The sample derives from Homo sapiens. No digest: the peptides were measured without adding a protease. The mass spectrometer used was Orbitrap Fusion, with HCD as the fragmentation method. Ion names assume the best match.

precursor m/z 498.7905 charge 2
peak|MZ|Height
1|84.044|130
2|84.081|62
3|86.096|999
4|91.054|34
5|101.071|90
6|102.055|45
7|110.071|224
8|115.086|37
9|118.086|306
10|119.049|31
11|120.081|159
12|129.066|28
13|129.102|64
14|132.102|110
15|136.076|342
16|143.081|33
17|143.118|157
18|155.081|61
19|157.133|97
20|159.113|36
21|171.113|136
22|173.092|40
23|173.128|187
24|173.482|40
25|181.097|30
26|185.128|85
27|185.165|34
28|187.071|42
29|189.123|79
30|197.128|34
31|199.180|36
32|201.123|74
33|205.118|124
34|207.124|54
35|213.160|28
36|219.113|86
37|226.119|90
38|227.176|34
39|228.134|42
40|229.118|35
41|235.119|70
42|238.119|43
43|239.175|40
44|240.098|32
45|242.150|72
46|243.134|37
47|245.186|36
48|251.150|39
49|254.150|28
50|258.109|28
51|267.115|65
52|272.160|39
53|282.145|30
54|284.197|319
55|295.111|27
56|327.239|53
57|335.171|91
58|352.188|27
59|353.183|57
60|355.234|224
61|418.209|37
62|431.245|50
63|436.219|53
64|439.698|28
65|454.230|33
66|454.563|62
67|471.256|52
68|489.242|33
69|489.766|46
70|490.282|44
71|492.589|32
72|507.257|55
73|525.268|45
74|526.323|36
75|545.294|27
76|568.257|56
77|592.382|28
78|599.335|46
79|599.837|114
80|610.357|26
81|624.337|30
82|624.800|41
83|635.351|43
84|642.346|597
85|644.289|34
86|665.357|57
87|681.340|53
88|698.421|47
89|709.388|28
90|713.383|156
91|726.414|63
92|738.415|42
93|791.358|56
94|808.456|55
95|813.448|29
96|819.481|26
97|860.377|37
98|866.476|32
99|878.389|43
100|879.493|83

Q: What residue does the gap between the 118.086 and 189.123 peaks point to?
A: Peak-to-peak difference 71.037; matches alanine (A), residue mass 71.037.

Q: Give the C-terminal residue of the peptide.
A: V (valine).

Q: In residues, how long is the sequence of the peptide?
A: It has 11 residues.

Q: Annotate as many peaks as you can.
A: 118.086 (y1) | 189.123 (y2) | 545.294 (y6) | 642.346 (y7) | 713.383 (y8) | 171.113 (b2) | 284.197 (b3) | 355.234 (b4) | 808.456 (b9) | 879.493 (b10) | 272.160 (y3-H2O) | 624.337 (y7-H2O) | 143.118 (a2) | 327.239 (a4) | 226.119 (int. APG) | 353.183 (int. PGPT) | 454.230 (int. PGPTT) | 525.268 (int. PGPTTA) | 86.096 (imm L/I)

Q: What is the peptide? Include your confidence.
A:
- GLIAPGPTTAV | 0.99
Likely co-fragmented peptide: ALSPQLQQL, charge 2, m/z 499.29; its peaks: 132.102 (y1) | 185.128 (b2) | 610.357 (b6) | 726.414 (y6) | 738.415 (b7) | 813.448 (y7) | 866.476 (b8)